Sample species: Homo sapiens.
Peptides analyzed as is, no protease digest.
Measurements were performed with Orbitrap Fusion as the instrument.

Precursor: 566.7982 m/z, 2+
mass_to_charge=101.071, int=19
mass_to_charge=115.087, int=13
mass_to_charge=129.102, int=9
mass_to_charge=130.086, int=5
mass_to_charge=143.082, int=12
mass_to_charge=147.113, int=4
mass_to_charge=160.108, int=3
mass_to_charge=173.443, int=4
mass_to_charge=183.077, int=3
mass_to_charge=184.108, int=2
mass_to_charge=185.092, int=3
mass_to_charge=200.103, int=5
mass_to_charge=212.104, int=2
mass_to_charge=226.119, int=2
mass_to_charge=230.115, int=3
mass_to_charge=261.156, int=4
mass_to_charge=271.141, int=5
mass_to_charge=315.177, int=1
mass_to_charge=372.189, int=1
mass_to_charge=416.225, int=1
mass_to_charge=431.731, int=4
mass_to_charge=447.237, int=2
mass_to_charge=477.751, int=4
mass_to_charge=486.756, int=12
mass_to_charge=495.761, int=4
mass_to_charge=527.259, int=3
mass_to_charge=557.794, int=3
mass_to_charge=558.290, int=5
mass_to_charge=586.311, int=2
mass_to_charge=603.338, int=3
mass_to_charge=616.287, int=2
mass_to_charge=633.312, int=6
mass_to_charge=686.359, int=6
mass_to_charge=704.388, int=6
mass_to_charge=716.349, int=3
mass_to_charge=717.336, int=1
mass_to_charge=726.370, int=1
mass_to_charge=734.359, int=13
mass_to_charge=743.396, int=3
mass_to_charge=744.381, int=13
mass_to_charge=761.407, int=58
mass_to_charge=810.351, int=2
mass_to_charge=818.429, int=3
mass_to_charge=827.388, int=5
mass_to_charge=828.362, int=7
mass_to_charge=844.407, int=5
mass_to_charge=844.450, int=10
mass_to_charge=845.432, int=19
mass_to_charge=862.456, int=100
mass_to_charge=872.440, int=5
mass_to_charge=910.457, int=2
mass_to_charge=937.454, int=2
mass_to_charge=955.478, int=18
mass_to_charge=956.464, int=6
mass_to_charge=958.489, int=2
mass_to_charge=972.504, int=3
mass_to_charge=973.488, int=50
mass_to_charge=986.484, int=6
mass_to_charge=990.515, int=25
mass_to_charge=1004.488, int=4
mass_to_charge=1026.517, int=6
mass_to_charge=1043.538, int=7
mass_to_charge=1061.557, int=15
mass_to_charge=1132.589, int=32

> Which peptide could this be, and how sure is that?
AAQTGTRWNK (prob. 99%)

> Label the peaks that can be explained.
{"101.071": "immonium Q", "115.087": "a2", "129.102": "y1-18", "130.086": "y1-17", "143.082": "b2", "147.113": "y1", "200.103": "AQ internal", "212.104": "QT-18 internal", "230.115": "QT internal", "261.156": "y2", "271.141": "b3", "315.177": "GTR internal", "372.189": "b4", "416.225": "TGTR internal", "431.731": "y7^2", "447.237": "y3", "486.756": "y8-18^2", "495.761": "y8^2", "557.794": "precursor-18^2", "558.290": "precursor-17^2", "586.311": "y4-17", "603.338": "y4", "686.359": "b7", "704.388": "y5", "743.396": "y6-18", "744.381": "y6-17", "761.407": "y6", "844.450": "y7-18", "845.432": "y7-17", "862.456": "y7", "872.440": "b8", "958.489": "a9", "972.504": "y8-18", "973.488": "y8-17", "986.484": "b9", "990.515": "y8", "1043.538": "y9-18", "1061.557": "y9", "1132.589": "precursor"}

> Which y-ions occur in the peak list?
y1, y2, y3, y4, y5, y6, y7, y8 and y9.

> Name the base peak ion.
The identity of the m/z 862.456 peak is y7: the last 7 residues (TGTRWNK), charge 1+.

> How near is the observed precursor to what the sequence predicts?
The deviation from the calculated m/z of 566.7965 is +2.9 ppm.

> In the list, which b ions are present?
b2, b3, b4, b7, b8 and b9.